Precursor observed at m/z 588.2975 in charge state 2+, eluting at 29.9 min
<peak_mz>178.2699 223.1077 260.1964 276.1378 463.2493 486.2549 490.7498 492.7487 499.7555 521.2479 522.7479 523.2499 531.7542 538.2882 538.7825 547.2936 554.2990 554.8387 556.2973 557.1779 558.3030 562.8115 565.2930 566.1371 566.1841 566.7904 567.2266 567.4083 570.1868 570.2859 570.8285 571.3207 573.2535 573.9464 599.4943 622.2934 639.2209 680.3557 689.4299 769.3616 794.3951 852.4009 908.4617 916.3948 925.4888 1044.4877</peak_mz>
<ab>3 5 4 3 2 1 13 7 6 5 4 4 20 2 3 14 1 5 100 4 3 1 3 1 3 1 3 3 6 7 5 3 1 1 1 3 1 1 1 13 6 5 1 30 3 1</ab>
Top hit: SYNRTFM[Oxidation]KL (prob. 99%)
PTMs: oxidation on M7; Calculated monoisotopic mass: 1174.5805 Da; Precursor mass error: -0.0 ppm; Intensity explained: 58%; Taxon: Homo sapiens; Neutral mass: 1174.580 Da; Order not fixed by the main ion series: S1-Y2, N3-R4
Annotation:
parent-64^2	556.2973
b7	916.3948
b6	769.3616
b7-64	852.4009
a2	223.1077
b4	521.2479
b8^2 isotope	523.2499
b8^2	522.7479
y2	260.1964
y7	925.4888
b5	622.2934
y7^2	463.2493
y7-17	908.4617
b8	1044.4877
y4	554.2990

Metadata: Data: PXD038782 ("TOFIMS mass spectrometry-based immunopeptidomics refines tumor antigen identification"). Biological source: Homo sapiens. HLA class I and II immunoaffinity purification (W6/32, Tü39, L243); peptides analysed in technical replicates on nanoElute-timsTOF Pro in PASEF mode with CID, or on Ultimate 3000-Orbitrap Fusion Lumos with CID/HCD, 90 min gradient. Recorded for this sample: extract: HLA ligand immunoaffinity purification; method: Orbitrap Fusion Lumos DDA. The experiment did not involve protease digestion of the sample. Tandem mass spectra were obtained by CID.